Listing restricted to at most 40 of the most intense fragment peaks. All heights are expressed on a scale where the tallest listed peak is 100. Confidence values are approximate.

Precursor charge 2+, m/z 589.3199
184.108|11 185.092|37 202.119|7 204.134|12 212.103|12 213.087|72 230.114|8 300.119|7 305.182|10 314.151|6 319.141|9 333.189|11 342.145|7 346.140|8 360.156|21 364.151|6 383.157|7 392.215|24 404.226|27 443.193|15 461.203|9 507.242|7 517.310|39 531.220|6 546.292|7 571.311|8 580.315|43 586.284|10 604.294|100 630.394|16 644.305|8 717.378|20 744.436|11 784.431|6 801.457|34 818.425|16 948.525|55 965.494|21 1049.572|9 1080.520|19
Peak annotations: 333.189 = y(3), 404.226 = y(4), 517.310 = y(5), 630.394 = y(6), 744.436 = y(7), 801.457 = y(8), 948.525 = y(9), 1049.572 = y(10), 230.114 = b(2), 784.431 = y(8)-NH3, 212.103 = b(2)-H2O, 213.087 = b(2)-NH3, 360.156 = b(3)-NH3, 531.220 = b(5)-NH3, 644.305 = b(6)-NH3, 202.119 = a(2), 580.315 = precursor-H2O²⁺, 319.141 = internal FGN
Proposed peptide: QTFGNILASAR
How sure: near certain
Modified residues: none
Elemental formula: C51H84N16O16
Matched intensity: 52%
Bond coverage: 8 of 10
From protein: UPF0251 protein CT1277 (CT1277, Q8KCY0)
Location: 64-74
Organism: Chlorobaculum tepidum
Order not shown by the fragments: S9-R11

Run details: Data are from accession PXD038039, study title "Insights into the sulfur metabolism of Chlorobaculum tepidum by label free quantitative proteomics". This one is from Chlorobaculum tepidum TLS. Proteins were proteolysed with trypsin. Fragmentation type: HCD.